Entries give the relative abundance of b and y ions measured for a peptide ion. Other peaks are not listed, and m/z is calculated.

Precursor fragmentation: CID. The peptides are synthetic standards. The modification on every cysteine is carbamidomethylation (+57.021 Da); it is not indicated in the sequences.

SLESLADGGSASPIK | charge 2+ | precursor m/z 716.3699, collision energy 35
201.123 <1> (b2);
260.197 <2> (y2);
330.166 <6> (b3);
330.190 <6> (y7^2+);
357.250 <38> (y3);
416.214 <1> (y9^2+);
417.198 <5> (b4);
444.282 <47> (y4);
508.275 <1> (y11^2+);
515.319 <11> (y5);
530.282 <18> (b5);
601.319 <16> (b6);
602.351 <20> (y6);
616.312 <27> (y13^2+);
659.372 <17> (y7);
672.854 <7> (y14^2+);
716.346 <1> (b7);
716.394 <1> (y8);
773.368 <5> (b8);
830.389 <7> (b9);
831.421 <61> (y9);
902.458 <100> (y10);
917.421 <7> (b10);
988.458 <21> (b11);
1015.542 <13> (y11);
1075.490 <30> (b12);
1102.574 <22> (y12);
1172.543 <2> (b13);
1231.616 <8> (y13);
1285.627 <16> (b14)

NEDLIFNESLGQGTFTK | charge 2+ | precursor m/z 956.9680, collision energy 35
359.120 <11> (b3);
395.229 <5> (y3);
426.235 <1> (y8^2+);
472.204 <17> (b4);
496.277 <5> (y4);
534.272 <1> (y10^2+);
553.298 <27> (y5);
585.288 <19> (b5);
591.293 <1> (y11^2+);
681.357 <11> (y6);
721.370 <2> (y13^2+);
732.356 <11> (b6);
738.378 <59> (y7);
777.912 <2> (y14^2+);
835.425 <2> (y15^2+);
846.399 <5> (b7);
851.462 <20> (y8);
899.947 <2> (y16^2+);
938.494 <48> (y9);
975.442 <9> (b8);
1062.474 <6> (b9);
1067.537 <20> (y10);
1175.558 <16> (b10);
1181.580 <45> (y11);
1232.579 <6> (b11);
1328.648 <100> (y12);
1360.638 <21> (b12);
1417.659 <4> (b13);
1441.732 <25> (y13);
1518.707 <6> (b14);
1554.816 <5> (y14);
1665.776 <5> (b15);
1669.843 <3> (y15);
1766.823 <5> (b16)

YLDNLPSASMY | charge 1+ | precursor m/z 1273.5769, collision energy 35
392.182 <1> (b3);
400.154 <1> (y3);
471.191 <1> (y4);
506.225 <1> (b4);
558.223 <1> (y5);
619.309 <7> (b5);
655.276 <100> (y6);
716.361 <3> (b6);
768.360 <8> (y7);
803.393 <2> (b7);
874.430 <19> (b8);
882.403 <2> (y8);
961.463 <12> (b9);
997.430 <2> (y9);
1092.503 <27> (b10);
1110.514 <1> (y10)